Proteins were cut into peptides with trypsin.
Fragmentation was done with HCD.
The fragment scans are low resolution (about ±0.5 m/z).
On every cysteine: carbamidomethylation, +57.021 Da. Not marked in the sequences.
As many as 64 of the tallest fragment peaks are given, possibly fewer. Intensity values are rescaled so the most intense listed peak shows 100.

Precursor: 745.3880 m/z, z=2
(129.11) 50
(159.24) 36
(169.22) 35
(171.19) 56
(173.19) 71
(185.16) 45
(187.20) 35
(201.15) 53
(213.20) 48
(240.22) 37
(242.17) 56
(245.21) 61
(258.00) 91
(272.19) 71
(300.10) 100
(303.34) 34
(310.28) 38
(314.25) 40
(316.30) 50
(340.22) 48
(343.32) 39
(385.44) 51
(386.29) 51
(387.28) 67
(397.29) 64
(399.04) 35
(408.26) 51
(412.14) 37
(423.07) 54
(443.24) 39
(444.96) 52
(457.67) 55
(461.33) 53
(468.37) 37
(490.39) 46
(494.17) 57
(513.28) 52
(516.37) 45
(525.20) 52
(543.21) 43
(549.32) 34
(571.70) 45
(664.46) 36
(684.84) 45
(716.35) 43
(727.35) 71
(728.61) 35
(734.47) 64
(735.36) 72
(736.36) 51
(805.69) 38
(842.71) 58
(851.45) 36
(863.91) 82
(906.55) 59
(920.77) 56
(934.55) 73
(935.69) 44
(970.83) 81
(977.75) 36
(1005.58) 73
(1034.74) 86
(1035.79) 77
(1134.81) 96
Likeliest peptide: IAEAAGATAVM(+15.99)ALER [fairly high, 90%]
Mods: oxidation on M11
Chemical formula: C62H108N18O22S
Matched intensity: 14%
Protein: Pyridoxal 5'-phosphate synthase subunit PdxS (pdxS, Q9RUL7)
Protein's organism: Deinococcus radiodurans
Order not shown by the fragments: I1-A2, V10-R15
Fragment annotation:
(129.11) 50 "?"
(159.24) 36 "?"
(169.22) 35 "?"
(171.19) 56 "?"
(173.19) 71 "?"
(185.16) 45 "b2"
(187.20) 35 "?"
(201.15) 53 "?"
(213.20) 48 "?"
(240.22) 37 "?"
(242.17) 56 "?"
(245.21) 61 "?"
(258.00) 91 "?"
(272.19) 71 "?"
(300.10) 100 "?"
(303.34) 34 "?"
(310.28) 38 "?"
(314.25) 40 "b3"
(316.30) 50 "?"
(340.22) 48 "?"
(343.32) 39 "?"
(385.44) 51 "b4"
(386.29) 51 "?"
(387.28) 67 "?"
(397.29) 64 "?"
(399.04) 35 "?"
(408.26) 51 "?"
(412.14) 37 "?"
(423.07) 54 "?"
(443.24) 39 "?"
(444.96) 52 "?"
(457.67) 55 "?"
(461.33) 53 "?"
(468.37) 37 "?"
(490.39) 46 "?"
(494.17) 57 "?"
(513.28) 52 "b6"
(516.37) 45 "?"
(525.20) 52 "?"
(543.21) 43 "?"
(549.32) 34 "?"
(571.70) 45 "?"
(664.46) 36 "?"
(684.84) 45 "?"
(716.35) 43 "?"
(727.35) 71 "?"
(728.61) 35 "?"
(734.47) 64 "y6"
(735.36) 72 "?"
(736.36) 51 "?"
(805.69) 38 "y7"
(842.71) 58 "?"
(851.45) 36 "?"
(863.91) 82 "?"
(906.55) 59 "y8"
(920.77) 56 "?"
(934.55) 73 "?"
(935.69) 44 "?"
(970.83) 81 "?"
(977.75) 36 "y9"
(1005.58) 73 "?"
(1034.74) 86 "y10"
(1035.79) 77 "?"
(1134.81) 96 "?"